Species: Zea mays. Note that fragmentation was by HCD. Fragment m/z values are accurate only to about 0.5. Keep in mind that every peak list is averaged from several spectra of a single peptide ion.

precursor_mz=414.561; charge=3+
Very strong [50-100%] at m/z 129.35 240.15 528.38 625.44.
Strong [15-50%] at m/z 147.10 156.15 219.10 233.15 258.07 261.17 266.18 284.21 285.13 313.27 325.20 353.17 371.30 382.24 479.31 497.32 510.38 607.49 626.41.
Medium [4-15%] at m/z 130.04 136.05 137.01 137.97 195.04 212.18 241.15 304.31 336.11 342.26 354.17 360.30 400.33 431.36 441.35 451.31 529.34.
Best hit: EQLFVPPFHK
P(correct): 99%
Cleavages seen: 7 of 9
Fragment annotation: y(1) (147.10) | y(2) (284.21) | y(3) (431.36) | y(4) (528.38) | y(5) (625.44) | y(5)(2+) (313.27) | b(2) (258.07) | b(3) (371.30) | y(2)-H2O (266.18) | y(4)-H2O (510.38) | b(2)-H2O (240.15) | y(4) isotope (529.34) | y(5) isotope (626.41)